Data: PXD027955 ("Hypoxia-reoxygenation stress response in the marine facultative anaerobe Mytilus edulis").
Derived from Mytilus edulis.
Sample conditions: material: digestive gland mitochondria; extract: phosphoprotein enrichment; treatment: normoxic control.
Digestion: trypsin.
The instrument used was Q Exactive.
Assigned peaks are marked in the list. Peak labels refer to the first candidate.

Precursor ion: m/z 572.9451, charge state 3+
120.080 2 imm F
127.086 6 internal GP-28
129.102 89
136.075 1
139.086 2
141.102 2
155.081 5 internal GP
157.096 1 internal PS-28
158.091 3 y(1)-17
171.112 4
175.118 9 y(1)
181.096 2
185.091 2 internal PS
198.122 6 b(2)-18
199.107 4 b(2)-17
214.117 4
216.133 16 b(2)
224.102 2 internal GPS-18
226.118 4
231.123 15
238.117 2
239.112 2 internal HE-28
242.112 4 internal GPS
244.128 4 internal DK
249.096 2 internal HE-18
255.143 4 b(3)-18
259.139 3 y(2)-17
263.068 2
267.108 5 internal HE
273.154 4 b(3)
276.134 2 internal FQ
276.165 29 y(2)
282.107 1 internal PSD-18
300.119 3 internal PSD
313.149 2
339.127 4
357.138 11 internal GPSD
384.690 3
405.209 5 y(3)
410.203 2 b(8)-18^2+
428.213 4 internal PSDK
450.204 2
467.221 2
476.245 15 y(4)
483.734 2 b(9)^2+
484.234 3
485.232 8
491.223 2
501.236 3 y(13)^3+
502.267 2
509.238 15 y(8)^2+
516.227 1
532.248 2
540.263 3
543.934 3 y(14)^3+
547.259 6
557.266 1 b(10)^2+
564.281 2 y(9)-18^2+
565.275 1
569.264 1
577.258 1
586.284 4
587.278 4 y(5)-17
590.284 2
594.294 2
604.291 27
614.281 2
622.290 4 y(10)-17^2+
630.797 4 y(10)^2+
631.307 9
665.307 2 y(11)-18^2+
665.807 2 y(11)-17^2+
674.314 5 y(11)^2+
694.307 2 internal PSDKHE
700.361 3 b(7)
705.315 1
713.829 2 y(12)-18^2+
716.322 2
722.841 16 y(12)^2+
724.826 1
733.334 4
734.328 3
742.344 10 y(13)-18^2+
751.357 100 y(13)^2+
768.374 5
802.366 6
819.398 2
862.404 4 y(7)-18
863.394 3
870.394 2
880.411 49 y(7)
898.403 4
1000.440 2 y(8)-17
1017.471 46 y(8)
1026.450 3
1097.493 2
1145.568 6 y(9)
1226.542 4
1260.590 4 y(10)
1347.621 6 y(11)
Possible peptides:
* SKGPSDKHEFQAETR - 98%
Modified residues: none; Chemical formula: C72H113N23O26; Precursor mass error: -5.4 ppm; Protein match: TRAP1 (MEDL_12079, A0A8S3QNR0); Location: 98-112; Stretches of unproven order: none